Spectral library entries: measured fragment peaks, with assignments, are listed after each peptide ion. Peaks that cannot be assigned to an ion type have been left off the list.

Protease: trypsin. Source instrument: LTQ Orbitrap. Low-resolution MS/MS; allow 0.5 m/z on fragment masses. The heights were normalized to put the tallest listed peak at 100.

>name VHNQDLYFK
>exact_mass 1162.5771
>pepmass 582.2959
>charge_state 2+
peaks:
209.1 <3> "a2"
237.2 <32> "b2"
294.4 <5> "y2"
351.1 <3> "b3"
457.3 <7> "y3"
533.0 <60> "y8^2"
570.3 <23> "y4"
571.3 <5> "y4+i"
573.6 <64> "p-H2O^2"
594.3 <11> "b5"
685.4 <4> "y5"
707.5 <5> "b6"
813.5 <7> "y6"
870.6 <10> "b7"
871.5 <3> "b7+i"
910.5 <4> "y7-NH3"
927.4 <100> "y7"
1017.4 <8> "b8"
1018.5 <6> "b8+i"
Assignment confidence: 99%

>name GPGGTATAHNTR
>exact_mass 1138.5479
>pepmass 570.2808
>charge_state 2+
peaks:
352.2 <7> "b5-H2O"
353.3 <2> "b5-H2O+i"
390.3 <4> "y3"
423.3 <5> "b6-H2O"
424.3 <1> "b6-H2O+i"
436.4 <2> "y8^2"
441.3 <2> "b6"
493.6 <17> "y10^2"
524.3 <6> "b7-H2O"
527.4 <15> "y4"
542.0 <7> "y11^2"
561.3 <100> "p-H2O^2"
595.3 <9> "b8-H2O"
598.5 <11> "y5"
599.5 <3> "y5+i"
699.5 <18> "y6"
700.5 <5> "y6+i"
750.4 <3> "b9"
751.3 <2> "b9+i"
770.5 <19> "y7"
771.5 <7> "y7+i"
871.5 <4> "y8"
928.8 <2> "y9"
985.7 <6> "y10"
Assignment confidence: 99%

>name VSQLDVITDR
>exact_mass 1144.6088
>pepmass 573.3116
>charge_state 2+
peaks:
175.1 <6> "y1"
297.3 <4> "b3-H2O"
315.2 <9> "b3"
391.4 <44> "y3"
392.4 <8> "y3+i"
400.4 <9> "a4"
428.1 <21> "b4"
429.3 <5> "b4+i"
471.5 <32> "y8-H2O^2"
480.6 <41> "y8^2"
504.4 <57> "y4"
505.5 <9> "y4+i"
523.8 <17> "y9^2"
543.3 <23> "b5"
564.7 <100> "p-H2O^2"
603.5 <19> "y5"
624.5 <5> "b6-H2O"
642.4 <24> "b6"
643.5 <9> "b6+i"
718.5 <67> "y6"
719.5 <16> "y6+i"
737.4 <6> "b7-H2O"
755.4 <25> "b7"
756.5 <9> "b7+i"
831.6 <39> "y7"
832.6 <12> "y7+i"
838.5 <4> "b8-H2O"
856.5 <7> "b8"
959.5 <14> "y8"
960.6 <5> "y8+i"
1046.7 <5> "y9"
Assignment confidence: 99%